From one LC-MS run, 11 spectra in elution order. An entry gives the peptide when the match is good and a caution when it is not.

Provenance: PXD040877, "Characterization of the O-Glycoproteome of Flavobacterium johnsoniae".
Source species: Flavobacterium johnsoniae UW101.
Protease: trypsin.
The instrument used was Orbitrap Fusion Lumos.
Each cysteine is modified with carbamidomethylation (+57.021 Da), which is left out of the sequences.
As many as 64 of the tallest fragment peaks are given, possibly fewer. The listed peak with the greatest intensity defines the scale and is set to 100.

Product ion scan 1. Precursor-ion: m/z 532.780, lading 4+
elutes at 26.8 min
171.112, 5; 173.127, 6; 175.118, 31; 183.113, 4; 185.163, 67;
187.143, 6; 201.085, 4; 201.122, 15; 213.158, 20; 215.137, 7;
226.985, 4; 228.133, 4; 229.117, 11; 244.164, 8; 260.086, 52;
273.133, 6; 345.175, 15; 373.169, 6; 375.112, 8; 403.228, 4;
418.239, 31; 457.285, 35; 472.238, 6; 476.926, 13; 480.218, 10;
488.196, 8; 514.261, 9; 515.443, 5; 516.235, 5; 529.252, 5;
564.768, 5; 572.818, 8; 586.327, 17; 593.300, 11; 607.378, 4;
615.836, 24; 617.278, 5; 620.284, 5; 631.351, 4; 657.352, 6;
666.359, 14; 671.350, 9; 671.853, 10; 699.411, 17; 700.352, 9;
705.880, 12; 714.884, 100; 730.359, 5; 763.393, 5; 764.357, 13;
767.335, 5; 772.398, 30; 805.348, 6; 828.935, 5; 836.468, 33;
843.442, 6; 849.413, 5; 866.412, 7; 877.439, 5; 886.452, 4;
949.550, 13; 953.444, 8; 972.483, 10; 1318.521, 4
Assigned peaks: y13^2 (714.884); a2 (185.163); int SGD (260.086); y4 (457.285); y7 (836.468); y1 (175.118); y14^2 (772.398); y11^2 (615.836); b2 (213.158); y6 (699.411); y5 (586.327); int IS (201.122); y12^2 (666.359); y13^3 (476.926); y8 (949.550); y13-H2O^2 (705.880); int PTSGHI (593.300); int DI (229.117); int PTSGH (480.218); b7 (700.352); int ISGD (373.169); b5 (472.238); int IS-CO (173.127); y12-H2O^2 (657.352); y14-H2O^2 (763.393); y15^2 (828.935); int IS-H2O (183.113); y16^2 (886.452)
Hits:
1. VISGDIDPTSGHIHLEPGKR	near certain
Elemental formula: C92H150N28O30; Cleavages seen: 13 of 19; Source protein: Probable ATP-binding protein YbiT (Fjoh_4550, A5FB71); Protein positions: 46-65

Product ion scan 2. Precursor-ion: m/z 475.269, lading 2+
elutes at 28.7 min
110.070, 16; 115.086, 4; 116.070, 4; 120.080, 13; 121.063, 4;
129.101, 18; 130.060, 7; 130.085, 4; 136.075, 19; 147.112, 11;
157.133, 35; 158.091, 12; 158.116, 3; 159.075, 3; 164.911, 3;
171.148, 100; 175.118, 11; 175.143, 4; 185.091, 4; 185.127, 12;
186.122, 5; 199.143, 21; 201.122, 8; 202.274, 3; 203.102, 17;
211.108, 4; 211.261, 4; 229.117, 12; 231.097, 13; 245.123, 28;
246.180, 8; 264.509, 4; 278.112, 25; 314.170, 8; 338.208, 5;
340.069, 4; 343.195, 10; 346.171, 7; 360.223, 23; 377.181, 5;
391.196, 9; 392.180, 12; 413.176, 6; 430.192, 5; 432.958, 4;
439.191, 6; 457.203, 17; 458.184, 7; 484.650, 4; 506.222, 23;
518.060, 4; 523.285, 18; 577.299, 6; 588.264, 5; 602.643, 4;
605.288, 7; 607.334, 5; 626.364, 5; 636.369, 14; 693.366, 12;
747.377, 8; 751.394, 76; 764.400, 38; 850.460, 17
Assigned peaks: a2 (171.148); y6 (751.394); int YN (278.112); int DLYN (506.222); y3 (360.223); b2 (199.143); Imm-Y (136.075); y4 (523.285); y1-H2O (129.101); y7 (850.460); y5 (636.369); int DL (229.117); int DLY (392.180); y1 (147.112); y3-NH3 (343.195); int LYN (391.196); b3 (314.170); int DL-CO (201.122); y2 (246.180); int YNV (377.181); y1-NH3 (130.085)
Hits:
1. VVDLYNVK	near certain
Elemental formula: C44H72N10O13; Cleavages seen: 7 of 7; Source protein: Uncharacterized protein (Fjoh_1743, A5FJ50); Protein positions: 223-230

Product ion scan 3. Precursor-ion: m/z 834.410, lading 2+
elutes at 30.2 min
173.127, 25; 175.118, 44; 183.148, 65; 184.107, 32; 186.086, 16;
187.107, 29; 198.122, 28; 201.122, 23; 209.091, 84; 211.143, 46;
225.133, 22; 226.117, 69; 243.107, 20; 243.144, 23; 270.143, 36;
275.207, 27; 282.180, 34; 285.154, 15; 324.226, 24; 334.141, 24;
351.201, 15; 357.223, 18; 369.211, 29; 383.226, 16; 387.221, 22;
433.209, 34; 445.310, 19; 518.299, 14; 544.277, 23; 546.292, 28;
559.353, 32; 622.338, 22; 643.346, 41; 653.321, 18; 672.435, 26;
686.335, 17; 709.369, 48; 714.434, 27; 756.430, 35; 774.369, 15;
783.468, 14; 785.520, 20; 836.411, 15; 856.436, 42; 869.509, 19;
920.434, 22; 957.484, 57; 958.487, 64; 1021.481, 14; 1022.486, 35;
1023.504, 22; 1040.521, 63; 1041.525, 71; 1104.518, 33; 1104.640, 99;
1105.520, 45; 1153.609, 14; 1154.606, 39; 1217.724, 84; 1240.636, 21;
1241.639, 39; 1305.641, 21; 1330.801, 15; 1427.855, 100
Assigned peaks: y8-CH4SO isotope (958.487); y8-CH4SO (957.484); y6-CH4SO (709.369); y9-CH4SO isotope (1105.520); y1 (175.118); y7-CH4SO (856.436); b3-H2O (282.180); y9-CH4SO (1104.518); b4-H2O (369.211); b2 (187.107); y5-CH4SO (622.338); b4 (387.221); y7 (920.434); y3-CH4SO (357.223); y5 (686.335); y8 (1021.481)
Hits:
1. VSLSLM(+15.99)TFSHQM(+15.99)VR	very likely
Elemental formula: C71H118N20O22S2; Cleavages seen: 6 of 13; Source protein: Ribosomal RNA large subunit methyltransferase H (rlmH, A5FE53); Protein positions: 122-135

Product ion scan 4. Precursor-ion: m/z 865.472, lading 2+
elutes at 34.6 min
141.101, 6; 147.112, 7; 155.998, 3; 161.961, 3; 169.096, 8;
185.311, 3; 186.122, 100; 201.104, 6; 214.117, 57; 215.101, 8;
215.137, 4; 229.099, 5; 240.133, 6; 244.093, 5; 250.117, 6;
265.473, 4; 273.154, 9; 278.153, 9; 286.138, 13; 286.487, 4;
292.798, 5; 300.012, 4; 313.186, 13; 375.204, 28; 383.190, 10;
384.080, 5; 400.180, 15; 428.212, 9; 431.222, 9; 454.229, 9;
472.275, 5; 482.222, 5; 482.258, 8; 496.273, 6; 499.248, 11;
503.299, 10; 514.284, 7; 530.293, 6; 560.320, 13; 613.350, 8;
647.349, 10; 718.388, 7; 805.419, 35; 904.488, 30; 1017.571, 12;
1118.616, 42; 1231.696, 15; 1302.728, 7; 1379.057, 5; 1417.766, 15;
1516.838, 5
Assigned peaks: a2 (186.122); b2 (214.117); y11 (1118.616); y8 (805.419); y9 (904.488); y3 (375.204); y14 (1417.766); y12 (1231.696); b3 (313.186); int VDA (286.138); y5 (560.320); y10 (1017.571); b5 (499.248); y6 (647.349); y4 (503.299); int SGK (273.154); b4 (428.212); y2 (278.153); int VD (215.101); y13 (1302.728); y7 (718.388); y1 (147.112); int PM-CO (201.104); y15 (1516.838); int PM (229.099); b5-NH3 (482.222); int IT (215.137)
Hits:
1. NVVDAITLVSASGKPMK	near certain
Elemental formula: C75H132N20O24S; Cleavages seen: 15 of 16; Source protein: Isoleucine--tRNA ligase (ileS, A5FM29); Protein positions: 582-598

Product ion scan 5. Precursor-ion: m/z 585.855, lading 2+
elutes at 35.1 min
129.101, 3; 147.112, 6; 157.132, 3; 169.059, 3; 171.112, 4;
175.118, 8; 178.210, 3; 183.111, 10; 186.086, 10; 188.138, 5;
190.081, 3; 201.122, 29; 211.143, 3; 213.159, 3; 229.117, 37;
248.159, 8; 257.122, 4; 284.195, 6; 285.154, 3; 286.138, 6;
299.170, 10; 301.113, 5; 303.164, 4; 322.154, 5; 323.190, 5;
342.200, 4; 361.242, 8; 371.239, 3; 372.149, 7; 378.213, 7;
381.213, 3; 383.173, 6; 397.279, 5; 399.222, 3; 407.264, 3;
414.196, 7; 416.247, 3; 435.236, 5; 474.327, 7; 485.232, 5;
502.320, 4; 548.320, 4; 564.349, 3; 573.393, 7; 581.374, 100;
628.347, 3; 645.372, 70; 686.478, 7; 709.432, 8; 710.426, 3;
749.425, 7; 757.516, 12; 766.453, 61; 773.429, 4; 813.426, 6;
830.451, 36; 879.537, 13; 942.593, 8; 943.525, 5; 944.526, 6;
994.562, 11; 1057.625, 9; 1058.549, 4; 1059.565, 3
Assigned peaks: b2 (229.117); a2 (201.122); y7 (757.516); y10 (1057.625); y2 (248.159); y9 (942.593); y3 (361.242); y6 (686.478); b4 (414.196); y4 (474.327); y5 (573.393); int DGQA (372.149); b3 (286.138); int AIV (284.195); y1 (147.112); int AIVI (397.279); int DGQ (301.113); b5 (485.232); int GQA (257.122); y1-H2O (129.101)
Hits:
1. IDGQAIVILTK	near certain
Elemental formula: C53H95N13O16; Cleavages seen: 10 of 10; Source protein: PhnA protein-like protein (Fjoh_4456, A5FBG1); Protein positions: 178-188

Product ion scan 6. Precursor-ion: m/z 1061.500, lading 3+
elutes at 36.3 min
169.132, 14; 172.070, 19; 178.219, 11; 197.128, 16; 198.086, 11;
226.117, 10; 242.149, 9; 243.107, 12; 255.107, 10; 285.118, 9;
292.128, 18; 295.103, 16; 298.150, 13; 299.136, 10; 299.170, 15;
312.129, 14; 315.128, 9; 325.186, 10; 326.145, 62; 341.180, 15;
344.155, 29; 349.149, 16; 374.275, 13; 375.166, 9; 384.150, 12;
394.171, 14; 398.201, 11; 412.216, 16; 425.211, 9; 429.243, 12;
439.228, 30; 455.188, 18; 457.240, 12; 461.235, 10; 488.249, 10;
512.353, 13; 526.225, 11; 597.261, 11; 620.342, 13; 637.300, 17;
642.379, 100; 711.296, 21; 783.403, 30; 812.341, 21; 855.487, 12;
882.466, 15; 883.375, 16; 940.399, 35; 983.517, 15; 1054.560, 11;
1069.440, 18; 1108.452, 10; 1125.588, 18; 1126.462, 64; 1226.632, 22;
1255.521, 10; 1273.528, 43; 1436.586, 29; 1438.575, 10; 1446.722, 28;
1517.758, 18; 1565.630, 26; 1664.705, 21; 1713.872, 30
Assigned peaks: b9 (940.399); y6 (783.403); y16 (1713.872); y13 (1446.722); y11 (1226.632); b2 (172.070); y10 (1125.588); y14 (1517.758); int YYQ (455.188); int AGY (292.128); int NTPV (412.216); int NAY (349.149); y8 (983.517); y7 (882.466); b4-H2O (312.129); y3 (374.275); y5 (620.342); b3 (243.107); b6-NH3 (526.225); b7-NH3 (597.261); y9 (1054.560); int PVAGY (488.249); int PVAG (325.186); int QAD (315.128); int MDK (375.166)
Hits:
1. GNASVNAYYQADNTPVAGYTAATVYMDKVK	very likely
Elemental formula: C140H212N36O47S; Cleavages seen: 14 of 29; Source protein: SusC-like TonB-dependent receptor (Fjoh_0736, A5FLZ8); Protein positions: 766-795

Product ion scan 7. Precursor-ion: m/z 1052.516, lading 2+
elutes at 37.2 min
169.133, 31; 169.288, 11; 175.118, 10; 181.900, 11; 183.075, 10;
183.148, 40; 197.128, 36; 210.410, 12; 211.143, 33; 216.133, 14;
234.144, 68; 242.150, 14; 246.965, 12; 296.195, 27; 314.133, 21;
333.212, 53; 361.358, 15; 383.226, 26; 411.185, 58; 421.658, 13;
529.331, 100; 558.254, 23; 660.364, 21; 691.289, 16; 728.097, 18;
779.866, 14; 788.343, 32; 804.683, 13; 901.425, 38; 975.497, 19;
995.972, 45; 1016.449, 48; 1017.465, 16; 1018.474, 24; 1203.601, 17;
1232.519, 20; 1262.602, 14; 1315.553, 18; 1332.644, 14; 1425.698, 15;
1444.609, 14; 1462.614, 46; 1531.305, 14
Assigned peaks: y5 (529.331); y2 (234.144); int PPTD (411.185); y3 (333.212); y18^2 (995.972); a2 (183.148); b8 (901.425); b2 (211.143); int PVV (296.195); int PVVS (383.226); int PPTDF (558.254); int PTD (314.133); y9 (975.497); y11 (1203.601); int PTDFTE (691.289); y2-H2O (216.133); y12 (1332.644)
Hits:
1. IPPTDFTEIDSETEPVVSK	very likely
Elemental formula: C93H146N20O35; Cleavages seen: 8 of 18; Source protein: histidine kinase (Fjoh_3354, A5FEK4); Protein positions: 757-775

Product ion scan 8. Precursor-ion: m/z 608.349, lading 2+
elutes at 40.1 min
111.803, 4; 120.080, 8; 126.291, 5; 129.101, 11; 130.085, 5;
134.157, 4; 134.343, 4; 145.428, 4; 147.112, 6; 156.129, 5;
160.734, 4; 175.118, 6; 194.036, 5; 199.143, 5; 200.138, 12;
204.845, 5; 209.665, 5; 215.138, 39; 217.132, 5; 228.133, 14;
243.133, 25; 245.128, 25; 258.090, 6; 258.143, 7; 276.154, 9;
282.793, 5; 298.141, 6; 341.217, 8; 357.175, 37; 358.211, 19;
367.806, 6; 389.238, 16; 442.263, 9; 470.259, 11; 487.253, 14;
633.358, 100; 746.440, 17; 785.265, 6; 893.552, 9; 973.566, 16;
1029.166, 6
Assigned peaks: y5 (633.358); a2 (215.138); b3 (357.175); int PF (245.128); b2 (243.133); int IPF (358.211); y6 (746.440); y8 (973.566); y3 (389.238); int PFIE (487.253); int NL (228.133); int NL-CO (200.138); b4 (470.259); y1-H2O (129.101); y2 (276.154); a4 (442.263); Imm-F (120.080); int NLI (341.217); y2-H2O (258.143); y1 (147.112); int PF-CO (217.132); y1-NH3 (130.085)
Hits:
1. IENLIPFIEK	near certain
Elemental formula: C58H94N12O16; Cleavages seen: 7 of 9; Source protein: NAD-dependent epimerase/dehydratase (Fjoh_0875, A5FLL6); Protein positions: 94-103

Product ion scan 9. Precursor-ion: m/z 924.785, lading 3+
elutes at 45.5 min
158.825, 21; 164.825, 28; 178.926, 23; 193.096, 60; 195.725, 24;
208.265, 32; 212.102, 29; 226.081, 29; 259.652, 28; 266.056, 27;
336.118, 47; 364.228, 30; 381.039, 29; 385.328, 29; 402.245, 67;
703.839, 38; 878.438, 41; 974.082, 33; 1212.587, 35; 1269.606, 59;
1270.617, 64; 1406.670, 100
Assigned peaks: y14 (1406.670); y4 (402.245); y13 isotope (1270.617); a2 (193.096); y13 (1269.606); b3 (336.118); y14^2 (703.839); y12 (1212.587)
Hits:
1. GYDINTLYEALLHGANNEGPIDAVGR	toss-up

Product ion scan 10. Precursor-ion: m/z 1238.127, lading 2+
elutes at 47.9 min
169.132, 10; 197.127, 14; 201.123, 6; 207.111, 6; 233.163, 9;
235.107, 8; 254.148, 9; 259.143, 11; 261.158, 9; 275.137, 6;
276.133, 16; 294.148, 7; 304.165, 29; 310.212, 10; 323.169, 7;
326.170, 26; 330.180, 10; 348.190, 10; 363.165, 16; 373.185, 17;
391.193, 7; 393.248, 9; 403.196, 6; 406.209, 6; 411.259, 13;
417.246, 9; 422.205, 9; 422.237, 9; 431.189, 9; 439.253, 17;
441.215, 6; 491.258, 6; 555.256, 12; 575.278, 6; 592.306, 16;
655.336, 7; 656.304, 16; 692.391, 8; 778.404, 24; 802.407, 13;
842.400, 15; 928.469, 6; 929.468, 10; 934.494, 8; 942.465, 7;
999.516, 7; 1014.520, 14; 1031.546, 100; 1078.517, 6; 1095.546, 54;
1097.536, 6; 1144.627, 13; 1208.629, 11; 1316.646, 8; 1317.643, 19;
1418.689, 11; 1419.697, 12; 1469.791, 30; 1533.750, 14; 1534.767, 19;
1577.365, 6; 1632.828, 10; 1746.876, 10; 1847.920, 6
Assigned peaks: y10-CH4SO (1031.546); y10 (1095.546); y14-CH4SO (1469.791); b3 (304.165); int PVE (326.170); y7-CH4SO (778.404); int PVEI (439.253); y5 (656.304); y5-CH4SO (592.306); int SFQ (363.165); y7 (842.400); y11-CH4SO (1144.627); y4 (555.256); y11 (1208.629); int FLS-H2O (330.180); int FLS (348.190); int PGV (254.148); b4 (417.246); y9-CH4SO (934.494); y2 (294.148); b8 (942.465); y10-NH3 (1078.517); y3 (441.215); y4-CH4SO (491.258)
Hits:
1. GVFLSFQYPVEIPGVSVTNFM(+15.99)K	near certain
Elemental formula: C117H175N25O32S; Cleavages seen: 10 of 21; Source protein: FeS assembly ATPase SufC (Fjoh_1182, A5FKQ6); Protein positions: 79-100

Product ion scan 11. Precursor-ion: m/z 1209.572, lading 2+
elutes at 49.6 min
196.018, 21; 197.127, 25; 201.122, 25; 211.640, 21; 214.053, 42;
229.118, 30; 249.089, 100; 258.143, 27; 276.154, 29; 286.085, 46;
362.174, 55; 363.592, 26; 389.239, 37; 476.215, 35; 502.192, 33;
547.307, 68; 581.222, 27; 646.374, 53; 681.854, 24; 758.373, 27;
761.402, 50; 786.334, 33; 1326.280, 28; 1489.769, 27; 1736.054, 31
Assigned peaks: b2 (249.089); y5 (547.307); b3 (362.174); y6 (646.374); y7 (761.402); y3 (389.239); b4 (476.215); int ID (229.118); y2 (276.154); y2-H2O (258.143); int ID-CO (201.122)
Hits:
1. TM(+15.99)INPEYGFGGM(+15.99)LTIDVGTLEK	very likely
Elemental formula: C106H168N24O36S2; Cleavages seen: 8 of 21; Source protein: Cystathionine gamma-synthase (Fjoh_2131, A5FI08); Protein positions: 299-320